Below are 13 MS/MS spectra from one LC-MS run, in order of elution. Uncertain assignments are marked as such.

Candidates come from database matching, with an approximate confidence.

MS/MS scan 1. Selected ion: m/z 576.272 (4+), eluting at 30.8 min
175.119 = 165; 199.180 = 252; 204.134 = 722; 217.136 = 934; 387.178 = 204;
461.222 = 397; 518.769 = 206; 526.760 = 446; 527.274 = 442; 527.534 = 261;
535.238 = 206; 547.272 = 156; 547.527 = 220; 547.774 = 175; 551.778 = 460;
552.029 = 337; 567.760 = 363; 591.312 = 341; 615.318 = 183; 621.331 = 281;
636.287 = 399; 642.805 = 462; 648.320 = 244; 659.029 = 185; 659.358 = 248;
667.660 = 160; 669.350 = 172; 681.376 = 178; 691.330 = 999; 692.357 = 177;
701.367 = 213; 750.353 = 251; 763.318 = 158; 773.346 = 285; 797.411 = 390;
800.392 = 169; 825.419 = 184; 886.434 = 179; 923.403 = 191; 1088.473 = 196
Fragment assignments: 204.134 y2, 535.238 y5, 636.287 y6, 773.346 y7, 387.178 y7^2+, 886.434 y8, 591.312 y11-H3PO4^2+, 669.350 b6-H3PO4, 797.411 b7-H3PO4, 217.136 a2, 551.778 prec-H3PO4^4+, 552.029 prec-H3PO4^4+ isotope
Best candidate: MIQRGT[Phospho]QKS[Phospho]IIIHTSEDGK [90%]

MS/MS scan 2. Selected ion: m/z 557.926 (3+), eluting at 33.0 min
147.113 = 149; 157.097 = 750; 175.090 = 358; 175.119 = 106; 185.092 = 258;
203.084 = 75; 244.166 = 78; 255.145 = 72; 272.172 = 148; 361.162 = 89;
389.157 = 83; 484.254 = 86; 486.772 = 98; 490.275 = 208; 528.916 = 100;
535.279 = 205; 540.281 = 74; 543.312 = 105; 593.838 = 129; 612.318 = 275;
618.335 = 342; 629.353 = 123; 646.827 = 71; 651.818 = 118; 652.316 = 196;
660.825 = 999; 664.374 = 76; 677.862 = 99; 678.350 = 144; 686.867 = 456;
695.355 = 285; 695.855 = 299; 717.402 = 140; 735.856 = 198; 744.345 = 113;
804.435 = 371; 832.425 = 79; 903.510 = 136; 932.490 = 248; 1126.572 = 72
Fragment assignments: 175.119 y1, 272.172 y2, 490.275 y4, 618.335 y5, 717.402 y6, 804.435 y7, 932.490 y8, 535.279 y9^2+, 1126.572 y10, 612.318 y11^2+, 744.345 y13^2+, 528.916 y14^3+, 185.092 b2, 255.145 y2-NH3, 646.827 y12-H3PO4^2+, 695.355 y13-H3PO4^2+, 651.818 b13-H3PO4^2+, 157.097 a2, 695.855 y13-H3PO4^2+ isotope
Best candidate: SPPS[Phospho]PGHQSVQAFPR [99%]

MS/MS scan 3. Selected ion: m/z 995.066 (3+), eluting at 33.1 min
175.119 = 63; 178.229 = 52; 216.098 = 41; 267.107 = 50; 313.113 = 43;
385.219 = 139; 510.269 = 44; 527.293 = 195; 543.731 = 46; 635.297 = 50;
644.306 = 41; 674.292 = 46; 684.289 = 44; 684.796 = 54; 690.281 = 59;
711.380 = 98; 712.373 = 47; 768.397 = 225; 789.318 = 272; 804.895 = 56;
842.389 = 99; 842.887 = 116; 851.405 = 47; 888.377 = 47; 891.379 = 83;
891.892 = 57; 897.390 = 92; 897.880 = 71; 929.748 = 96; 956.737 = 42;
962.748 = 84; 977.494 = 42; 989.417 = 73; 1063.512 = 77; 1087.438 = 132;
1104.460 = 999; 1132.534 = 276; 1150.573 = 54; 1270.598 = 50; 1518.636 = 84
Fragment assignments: 175.119 y1, 527.293 y5, 711.380 y7, 768.397 y8, 385.219 b3, 674.292 b5, 789.318 b6, 1104.460 b9, 1518.636 b13, 510.269 y5-NH3, 1063.512 y11-H3PO4, 684.289 y13-H3PO4^2+, 891.379 y17-H3PO4^2+, 1087.438 b9-NH3, 543.731 b9-H2O^2+, 267.107 internal EH, 684.796 y13-H3PO4^2+ isotope
Best candidate: RLDC[Carbamidomethyl]EDVTDPSTEHS[Phospho]S[Phospho]PEGPSPGPTR [85%]

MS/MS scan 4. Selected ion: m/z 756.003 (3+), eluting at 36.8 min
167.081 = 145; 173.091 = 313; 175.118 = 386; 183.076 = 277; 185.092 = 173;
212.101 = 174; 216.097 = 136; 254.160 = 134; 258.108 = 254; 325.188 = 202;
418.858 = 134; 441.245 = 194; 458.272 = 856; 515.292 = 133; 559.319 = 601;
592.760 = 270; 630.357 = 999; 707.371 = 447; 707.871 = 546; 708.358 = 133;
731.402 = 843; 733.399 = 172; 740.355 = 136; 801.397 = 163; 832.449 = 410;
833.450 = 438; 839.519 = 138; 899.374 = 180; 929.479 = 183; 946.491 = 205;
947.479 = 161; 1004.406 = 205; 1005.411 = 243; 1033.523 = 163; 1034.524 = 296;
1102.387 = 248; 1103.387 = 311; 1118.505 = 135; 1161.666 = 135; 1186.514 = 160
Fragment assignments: 175.118 y1, 458.272 y4, 559.319 y5, 630.357 y6, 731.402 y7, 832.449 y8, 946.491 y9, 1033.523 y10, 258.108 b3, 441.245 y4-NH3, 183.076 b2-H2O, 1102.387 b10-H2O, 173.091 a2, 167.081 internal PS-H2O, 185.092 internal PS, 216.097 internal QS, 833.450 y8 isotope, 1103.387 b10-H2O isotope
Best candidate: EAGLS[Phospho]QSHDDLSNTTATPSVR [65%] / EAGLSQS[Phospho]HDDLSNTTATPSVR [25%]

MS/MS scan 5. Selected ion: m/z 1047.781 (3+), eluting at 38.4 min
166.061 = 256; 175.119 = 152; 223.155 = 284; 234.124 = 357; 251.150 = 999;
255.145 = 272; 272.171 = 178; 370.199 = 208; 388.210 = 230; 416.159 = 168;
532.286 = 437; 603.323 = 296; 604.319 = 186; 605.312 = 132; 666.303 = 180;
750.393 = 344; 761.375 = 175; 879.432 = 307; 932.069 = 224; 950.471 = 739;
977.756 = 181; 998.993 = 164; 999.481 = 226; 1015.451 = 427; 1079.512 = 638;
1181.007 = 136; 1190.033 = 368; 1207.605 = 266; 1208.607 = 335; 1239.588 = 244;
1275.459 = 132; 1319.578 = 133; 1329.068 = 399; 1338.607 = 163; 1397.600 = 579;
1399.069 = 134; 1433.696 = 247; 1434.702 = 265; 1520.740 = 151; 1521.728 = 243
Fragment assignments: 175.119 y1, 272.171 y2, 532.286 y4, 603.323 y5, 750.393 y6, 879.432 y7, 950.471 y8, 1079.512 y9, 1207.605 y10, 1433.696 y12, 1520.740 y13, 251.150 b2, 388.210 b3, 666.303 b5, 255.145 y2-NH3, 370.199 b3-H2O, 223.155 a2, 1208.607 y10 isotope, 1434.702 y12 isotope
Best candidate: LHHYDERS[Phospho]DGESDSPEKEAEFAPYPR [40%] / LHHYDERSDGES[Phospho]DSPEKEAEFAPYPR [35%] / LHHYDERSDGESDS[Phospho]PEKEAEFAPYPR [25%]

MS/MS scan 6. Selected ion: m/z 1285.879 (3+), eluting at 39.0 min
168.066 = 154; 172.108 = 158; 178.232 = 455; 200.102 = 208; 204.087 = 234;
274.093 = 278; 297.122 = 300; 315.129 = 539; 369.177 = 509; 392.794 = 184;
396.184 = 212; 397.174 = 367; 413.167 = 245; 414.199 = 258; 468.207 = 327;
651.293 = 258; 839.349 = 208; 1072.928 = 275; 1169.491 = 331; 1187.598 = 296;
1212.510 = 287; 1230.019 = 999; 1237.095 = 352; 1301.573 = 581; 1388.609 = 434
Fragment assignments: 1072.928 y19^2+, 200.102 b2, 315.129 b3, 414.199 b4, 1301.573 y12-H3PO4, 651.293 y12-H3PO4^2+, 1388.609 y13-H3PO4, 297.122 b3-H2O, 396.184 b4-H2O, 397.174 b4-NH3, 468.207 b5-NH3, 839.349 b8-NH3, 1169.491 b11-H2O, 172.108 a2
Best candidate: QADVADQQTTELPAENGETENQSPASEEEKEAKS[Phospho]D [30%] / QADVADQQTTELPAENGETENQSPAS[Phospho]EEEKEAKSD [30%]

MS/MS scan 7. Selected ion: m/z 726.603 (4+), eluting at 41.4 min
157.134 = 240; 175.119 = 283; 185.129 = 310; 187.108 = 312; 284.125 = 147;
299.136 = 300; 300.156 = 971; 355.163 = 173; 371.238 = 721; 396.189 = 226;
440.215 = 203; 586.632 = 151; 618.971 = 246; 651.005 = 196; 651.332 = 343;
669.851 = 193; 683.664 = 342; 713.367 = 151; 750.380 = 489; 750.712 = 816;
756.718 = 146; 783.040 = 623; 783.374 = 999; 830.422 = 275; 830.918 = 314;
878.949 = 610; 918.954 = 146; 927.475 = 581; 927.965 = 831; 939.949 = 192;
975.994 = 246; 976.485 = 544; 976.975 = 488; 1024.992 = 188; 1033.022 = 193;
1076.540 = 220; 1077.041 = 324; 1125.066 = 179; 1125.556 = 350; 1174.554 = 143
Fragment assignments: 175.119 y1, 371.238 y3, 1024.992 y19^2+, 683.664 y19^3+, 783.040 y23^3+, 185.129 b2, 300.156 b3, 669.851 y13-H3PO4^2+, 713.367 y14-H3PO4^2+, 830.422 y16-H3PO4^2+, 878.949 y17-H3PO4^2+, 927.475 y18-H3PO4^2+, 975.994 y19-H3PO4^2+, 1033.022 y21-H3PO4^2+, 1076.540 y22-H3PO4^2+, 1125.066 y23-H3PO4^2+, 157.134 a2, 187.108 internal VS, 299.136 internal PSGG, 396.189 internal PSGGP, 783.374 y23^3+ isotope, 830.918 y16-H3PO4^2+ isotope, 1077.041 y22-H3PO4^2+ isotope
Best candidate: LADVSAPSGGPPPPHSPYSGPPSRGS[Phospho]PVR [40%] / LADVSAPSGGPPPPHSPYS[Phospho]GPPSRGSPVR [30%] / LADVSAPSGGPPPPHSPYSGPPS[Phospho]RGSPVR [10%] / LADVSAPSGGPPPPHS[Phospho]PYSGPPSRGSPVR [10%]

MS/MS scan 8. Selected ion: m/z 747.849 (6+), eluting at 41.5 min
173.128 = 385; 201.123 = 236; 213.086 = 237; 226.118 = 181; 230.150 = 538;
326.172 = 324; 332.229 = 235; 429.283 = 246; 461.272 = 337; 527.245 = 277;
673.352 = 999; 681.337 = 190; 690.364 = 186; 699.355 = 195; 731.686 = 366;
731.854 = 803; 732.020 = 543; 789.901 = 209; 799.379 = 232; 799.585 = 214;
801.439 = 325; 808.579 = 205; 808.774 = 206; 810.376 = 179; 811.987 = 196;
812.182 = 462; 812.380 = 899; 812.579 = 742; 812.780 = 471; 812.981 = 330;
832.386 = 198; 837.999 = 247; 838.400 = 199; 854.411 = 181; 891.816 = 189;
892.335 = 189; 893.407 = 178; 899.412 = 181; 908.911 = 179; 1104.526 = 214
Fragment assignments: 332.229 y3, 461.272 y4, 673.352 y6, 801.439 y7, 789.901 y14^2+, 854.411 y15^2+, 201.123 b2, 681.337 y12-NH3^2+, 173.128 a2, 326.172 internal PDL, 527.245 internal PDEGK
Best candidate: VTKPDLVHQEAVDKEES[Phospho]YESSGEHESLTM[Oxidation]ESLKPDEGKK [15%] / VTKPDLVHQEAVDKEESYES[Phospho]SGEHESLTM[Oxidation]ESLKPDEGKK [15%] / VTKPDLVHQEAVDKEESYESS[Phospho]GEHESLTM[Oxidation]ESLKPDEGKK [10%] / VTKPDLVHQEAVDKEESY[Phospho]ESSGEHESLTM[Oxidation]ESLKPDEGKK [10%]

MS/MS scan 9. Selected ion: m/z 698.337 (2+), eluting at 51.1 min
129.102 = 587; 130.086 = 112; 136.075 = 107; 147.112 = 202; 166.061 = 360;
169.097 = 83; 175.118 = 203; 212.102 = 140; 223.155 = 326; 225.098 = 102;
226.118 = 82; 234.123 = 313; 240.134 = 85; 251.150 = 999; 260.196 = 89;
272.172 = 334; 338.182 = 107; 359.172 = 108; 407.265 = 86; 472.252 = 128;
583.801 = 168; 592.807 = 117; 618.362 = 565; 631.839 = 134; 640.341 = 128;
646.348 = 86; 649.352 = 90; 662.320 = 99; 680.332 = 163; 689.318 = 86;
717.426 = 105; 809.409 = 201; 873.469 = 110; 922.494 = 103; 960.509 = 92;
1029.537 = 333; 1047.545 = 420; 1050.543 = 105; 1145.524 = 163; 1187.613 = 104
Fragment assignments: 147.112 y1, 260.196 y2, 407.265 y3, 618.362 y5, 717.426 y6, 1145.524 y10, 251.150 b2, 338.182 b3, 129.102 y1-H2O, 130.086 y1-NH3, 960.509 y9-H3PO4, 1047.545 y10-H3PO4, 592.807 y11-H3PO4^2+, 680.332 b7-H3PO4, 223.155 a2, 649.352 prec-H3PO4^2+, 212.102 internal PN, 225.098 internal HS, 359.172 internal PNF, 472.252 internal PNFL
Best candidate: LHSSS[Phospho]SVPNFLK [35%] / LHSSSS[Phospho]VPNFLK [30%] / LHSS[Phospho]SSVPNFLK [30%]

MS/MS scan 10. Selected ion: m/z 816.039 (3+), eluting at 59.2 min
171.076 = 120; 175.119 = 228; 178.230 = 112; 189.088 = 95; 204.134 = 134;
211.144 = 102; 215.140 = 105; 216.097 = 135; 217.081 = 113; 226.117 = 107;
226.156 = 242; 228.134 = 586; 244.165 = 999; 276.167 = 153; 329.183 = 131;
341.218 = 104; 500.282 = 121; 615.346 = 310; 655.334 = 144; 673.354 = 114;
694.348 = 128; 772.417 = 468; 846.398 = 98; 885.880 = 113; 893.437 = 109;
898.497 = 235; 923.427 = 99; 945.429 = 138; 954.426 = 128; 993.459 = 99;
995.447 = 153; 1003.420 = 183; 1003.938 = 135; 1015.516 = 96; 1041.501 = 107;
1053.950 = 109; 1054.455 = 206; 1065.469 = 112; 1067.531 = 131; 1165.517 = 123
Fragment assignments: 244.165 y2, 673.354 y6, 898.497 y8, 228.134 b3, 341.218 b4, 226.156 y2-H2O, 655.334 y6-H2O, 885.880 y16-H2O^2+
Best candidate: GGLLTSEEDSGFSTS[Phospho]PKDNSLPK [35%] / GGLLTSEEDSGFS[Phospho]TSPKDNSLPK [10%] / GGLLTSEEDSGFST[Phospho]SPKDNSLPK [5%]

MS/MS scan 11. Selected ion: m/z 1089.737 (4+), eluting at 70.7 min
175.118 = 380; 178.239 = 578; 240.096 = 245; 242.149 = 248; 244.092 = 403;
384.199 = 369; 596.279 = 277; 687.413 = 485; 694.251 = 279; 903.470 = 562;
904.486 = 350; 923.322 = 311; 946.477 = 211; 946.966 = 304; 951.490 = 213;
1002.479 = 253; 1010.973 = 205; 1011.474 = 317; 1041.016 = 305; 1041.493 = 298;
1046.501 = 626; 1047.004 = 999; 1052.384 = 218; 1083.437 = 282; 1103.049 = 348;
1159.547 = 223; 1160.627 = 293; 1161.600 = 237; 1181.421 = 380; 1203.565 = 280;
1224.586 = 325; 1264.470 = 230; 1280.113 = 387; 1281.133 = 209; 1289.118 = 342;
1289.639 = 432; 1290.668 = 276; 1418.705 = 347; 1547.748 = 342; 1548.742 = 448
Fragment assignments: 175.118 y1, 687.413 y6, 1160.627 y10, 1418.705 y12, 1547.748 y13, 946.477 y17^2+, 1010.973 y18^2+, 1046.501 y19^2+, 1103.049 y20^2+, 1224.586 y22^2+, 694.251 b6, 923.322 b9, 1181.421 b11, 1002.479 y18-NH3^2+, 1280.113 y23-NH3^2+, 384.199 b4-H3PO4, 596.279 b6-H3PO4, 1083.437 b11-H3PO4, 242.149 internal QL, 244.092 internal QD, 1011.474 y18^2+ isotope, 1047.004 y19^2+ isotope, 1548.742 y13 isotope
Best candidate: SRS[Phospho]APDGGDEETQEQLQDQIAESGSIEEEEKTDNATLLR [70%] / S[Phospho]RSAPDGGDEETQEQLQDQIAESGSIEEEEKTDNATLLR [15%]

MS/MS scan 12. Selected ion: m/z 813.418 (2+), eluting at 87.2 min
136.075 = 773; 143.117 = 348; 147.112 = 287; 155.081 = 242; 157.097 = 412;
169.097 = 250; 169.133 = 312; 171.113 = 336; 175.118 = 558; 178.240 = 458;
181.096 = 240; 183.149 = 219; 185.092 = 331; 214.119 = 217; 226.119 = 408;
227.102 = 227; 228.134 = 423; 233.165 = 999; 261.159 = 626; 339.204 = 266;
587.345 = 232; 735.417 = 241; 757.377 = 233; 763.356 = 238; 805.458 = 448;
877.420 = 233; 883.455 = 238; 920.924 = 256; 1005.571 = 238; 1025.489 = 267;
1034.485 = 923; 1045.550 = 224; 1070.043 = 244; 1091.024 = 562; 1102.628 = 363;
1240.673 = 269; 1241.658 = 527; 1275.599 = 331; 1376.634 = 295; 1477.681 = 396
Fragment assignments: 175.118 y1, 587.345 y5, 805.458 y7, 1005.571 y9, 1102.628 y10, 157.097 b2, 339.204 b4-H2O, 1240.673 b13-H3PO4
Best candidate: GVLSS[Phospho]PSLAFTTPIR [50%] / GVLS[Phospho]SPSLAFTTPIR [45%]

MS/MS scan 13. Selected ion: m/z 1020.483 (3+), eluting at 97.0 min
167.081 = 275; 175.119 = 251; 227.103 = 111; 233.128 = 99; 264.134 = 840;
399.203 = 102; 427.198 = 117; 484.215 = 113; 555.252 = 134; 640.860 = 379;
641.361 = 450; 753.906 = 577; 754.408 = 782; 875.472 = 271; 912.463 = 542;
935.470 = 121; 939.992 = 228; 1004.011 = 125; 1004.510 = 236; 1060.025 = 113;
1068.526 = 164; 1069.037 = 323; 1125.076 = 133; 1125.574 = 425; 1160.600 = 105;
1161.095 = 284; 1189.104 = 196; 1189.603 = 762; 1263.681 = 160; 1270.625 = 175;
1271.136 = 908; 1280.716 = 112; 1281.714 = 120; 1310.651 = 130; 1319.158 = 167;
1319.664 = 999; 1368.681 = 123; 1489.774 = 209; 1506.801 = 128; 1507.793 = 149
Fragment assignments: 175.119 y1, 1280.716 y11, 640.860 y11^2+, 1506.801 y13, 753.906 y13^2+, 1004.011 y17^2+, 1068.526 y18^2+, 1125.076 y19^2+, 1160.600 y20^2+, 1189.104 y21^2+, 1270.625 y22^2+, 1319.158 y23^2+, 1263.681 y11-NH3, 1489.774 y13-NH3, 1060.025 y18-NH3^2+, 1310.651 y23-NH3^2+, 641.361 y11^2+ isotope, 754.408 y13^2+ isotope, 1004.510 y17^2+ isotope, 1161.095 y20^2+ isotope, 1281.714 y11 isotope, 1507.793 y13 isotope
Best candidate: ASS[Phospho]PPYGALEEELEPEPSAFSFLSLRR [60%] / AS[Phospho]SPPYGALEEELEPEPSAFSFLSLRR [30%]

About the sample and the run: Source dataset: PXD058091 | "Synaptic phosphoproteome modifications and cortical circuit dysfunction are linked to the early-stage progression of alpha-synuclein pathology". Sample source (organism): Mus musculus. Sample conditions: strain: C57; material: sensorimotor cortex homogenate; treatment: alpha-synuclein preformed fibrils; time: 3 months post-injection; extract: phosphopeptide enrichment (PolyMAC). Proteolysis: trypsin. Tandem mass spectra were obtained on Orbitrap Fusion Lumos by means of HCD fragmentation.